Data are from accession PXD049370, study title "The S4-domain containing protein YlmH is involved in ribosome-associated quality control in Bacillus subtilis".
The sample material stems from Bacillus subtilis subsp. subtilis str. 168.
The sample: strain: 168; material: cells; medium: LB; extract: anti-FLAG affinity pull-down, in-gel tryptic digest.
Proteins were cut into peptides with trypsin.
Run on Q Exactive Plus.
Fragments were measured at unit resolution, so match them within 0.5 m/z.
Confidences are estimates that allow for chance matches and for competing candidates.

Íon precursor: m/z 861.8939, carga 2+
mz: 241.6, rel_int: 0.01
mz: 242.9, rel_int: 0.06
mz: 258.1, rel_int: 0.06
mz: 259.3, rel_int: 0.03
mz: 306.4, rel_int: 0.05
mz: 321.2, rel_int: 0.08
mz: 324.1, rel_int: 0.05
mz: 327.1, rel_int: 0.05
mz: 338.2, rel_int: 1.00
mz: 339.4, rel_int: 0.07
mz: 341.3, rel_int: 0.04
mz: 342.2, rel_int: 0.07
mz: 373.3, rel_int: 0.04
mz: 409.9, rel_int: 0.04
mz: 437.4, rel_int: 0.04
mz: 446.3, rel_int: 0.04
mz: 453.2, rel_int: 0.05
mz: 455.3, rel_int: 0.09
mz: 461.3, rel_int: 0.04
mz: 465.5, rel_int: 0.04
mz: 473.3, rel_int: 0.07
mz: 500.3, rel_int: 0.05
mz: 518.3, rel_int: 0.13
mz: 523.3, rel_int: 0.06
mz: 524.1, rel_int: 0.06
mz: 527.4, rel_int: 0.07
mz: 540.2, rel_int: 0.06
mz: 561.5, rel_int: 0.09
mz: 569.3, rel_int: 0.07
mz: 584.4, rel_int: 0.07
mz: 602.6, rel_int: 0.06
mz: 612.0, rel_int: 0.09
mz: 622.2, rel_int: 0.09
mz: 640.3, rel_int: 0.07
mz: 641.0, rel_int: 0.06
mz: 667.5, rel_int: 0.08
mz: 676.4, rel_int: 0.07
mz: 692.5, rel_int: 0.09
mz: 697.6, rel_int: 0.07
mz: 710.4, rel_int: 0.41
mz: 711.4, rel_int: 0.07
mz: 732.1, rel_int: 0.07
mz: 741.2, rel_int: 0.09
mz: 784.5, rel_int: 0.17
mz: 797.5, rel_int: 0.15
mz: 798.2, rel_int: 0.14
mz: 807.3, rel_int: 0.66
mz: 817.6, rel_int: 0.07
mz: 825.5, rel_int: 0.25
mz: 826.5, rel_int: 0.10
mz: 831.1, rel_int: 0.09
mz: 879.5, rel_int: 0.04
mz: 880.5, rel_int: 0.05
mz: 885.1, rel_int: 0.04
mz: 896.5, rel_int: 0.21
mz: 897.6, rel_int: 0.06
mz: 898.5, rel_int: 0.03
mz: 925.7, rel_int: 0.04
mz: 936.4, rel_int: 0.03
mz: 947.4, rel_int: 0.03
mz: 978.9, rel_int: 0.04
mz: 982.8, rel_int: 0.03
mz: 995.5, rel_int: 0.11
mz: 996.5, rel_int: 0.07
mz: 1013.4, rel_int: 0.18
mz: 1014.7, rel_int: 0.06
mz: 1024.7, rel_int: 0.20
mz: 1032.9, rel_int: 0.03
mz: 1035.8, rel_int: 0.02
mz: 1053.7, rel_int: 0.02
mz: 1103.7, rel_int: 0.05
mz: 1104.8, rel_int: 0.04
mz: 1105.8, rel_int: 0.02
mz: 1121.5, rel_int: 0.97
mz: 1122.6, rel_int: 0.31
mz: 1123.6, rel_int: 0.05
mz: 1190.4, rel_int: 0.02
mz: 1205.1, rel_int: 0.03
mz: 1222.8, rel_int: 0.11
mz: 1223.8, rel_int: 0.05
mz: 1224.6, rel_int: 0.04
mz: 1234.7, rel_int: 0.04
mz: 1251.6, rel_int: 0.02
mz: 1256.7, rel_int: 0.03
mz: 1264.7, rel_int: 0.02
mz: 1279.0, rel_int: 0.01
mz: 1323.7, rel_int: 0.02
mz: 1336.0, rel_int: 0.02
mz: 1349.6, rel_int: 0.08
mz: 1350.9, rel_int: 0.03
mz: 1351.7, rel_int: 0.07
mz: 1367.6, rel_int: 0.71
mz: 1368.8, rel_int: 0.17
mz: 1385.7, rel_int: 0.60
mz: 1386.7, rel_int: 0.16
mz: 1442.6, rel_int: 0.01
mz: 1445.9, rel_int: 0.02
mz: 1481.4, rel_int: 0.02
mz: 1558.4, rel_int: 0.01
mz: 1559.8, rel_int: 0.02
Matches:
1) ELEETPKADQEDYR	0.99
Modified residues: none
Precursor mass error: -0.7 ppm
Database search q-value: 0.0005
Source protein: Small ribosomal subunit protein bS1 homolog (ypfD, P38494)
Taxon: Bacillus subtilis
Precursor neutral mass: 1721.773 Da
Stretches of unproven order: Q10-E11, Y13-R14
Fragment annotation: 321.2 y2-NH3, 338.2 y2, 453.2 y3, 473.3 a4, 561.5 y9^2, 584.4 b5-H2O, 602.6 b5, 612.0 y10^2, 676.4 y11^2, 692.5 y5-H2O, 710.4 y5, 711.4 y5 isotope, 741.2 y12^2, 797.5 y13^2, 825.5 y6, 826.5 y6 isotope, 879.5 y7-NH3, 880.5 b8-H2O, 896.5 y7, 897.6 y7 isotope, 995.5 b9-H2O, 1013.4 b9, 1024.7 y8, 1103.7 y9-H2O, 1104.8 y9-H2O isotope, 1121.5 y9, 1122.6 y9 isotope, 1222.8 y10, 1223.8 y10 isotope, 1351.7 y11, 1367.6 b12-H2O, 1385.7 b12, 1386.7 b12 isotope